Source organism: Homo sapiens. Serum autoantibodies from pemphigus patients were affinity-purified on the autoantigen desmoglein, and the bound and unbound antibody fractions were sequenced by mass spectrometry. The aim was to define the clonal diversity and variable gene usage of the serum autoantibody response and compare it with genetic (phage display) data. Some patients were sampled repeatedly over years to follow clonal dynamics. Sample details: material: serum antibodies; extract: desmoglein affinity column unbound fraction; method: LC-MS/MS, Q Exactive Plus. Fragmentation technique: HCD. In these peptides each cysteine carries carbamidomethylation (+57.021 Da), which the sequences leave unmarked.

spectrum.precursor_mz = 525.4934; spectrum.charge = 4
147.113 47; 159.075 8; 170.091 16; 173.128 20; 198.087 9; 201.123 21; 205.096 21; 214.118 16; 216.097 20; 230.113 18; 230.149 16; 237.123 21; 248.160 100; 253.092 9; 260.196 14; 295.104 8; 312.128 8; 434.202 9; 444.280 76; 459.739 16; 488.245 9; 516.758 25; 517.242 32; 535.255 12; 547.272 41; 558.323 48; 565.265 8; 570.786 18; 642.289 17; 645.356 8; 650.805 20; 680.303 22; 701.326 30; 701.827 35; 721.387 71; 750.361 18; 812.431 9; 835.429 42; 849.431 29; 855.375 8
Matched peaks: 147.11 = y1 +K, 248.16 = y2 +T, 547.27 = y5 +PSN[+0.9840], 812.43 = y7 +HK, 570.79 = y10++ +NVD, 650.81 = y11++ +C, 701.33 = y12++ +T, 205.10 = b2 +FG, 434.20 = b4 +TQ, 535.26 = b5 +T, 230.15 = y2-H2O, 642.29 = y11-NH3++, 517.24 = b5-H2O, 680.30 = b6-H2O, 159.08 = int. GT, 214.12 = int. NV, 230.11 = int. TQ, 253.09 = int. DH, 701.83 = y12++ 13C
Candidate sequences:
1. FGTQTYTCNVDHKPSN[+0.9840]TK, 99%
Mods: deamidation on N16
Elemental formula: C89H135N25O32S
Mass error: +0.9 ppm
Matched intensity: 49%
Backbone bonds with an ion: 10 of 17
Taxon: Homo sapiens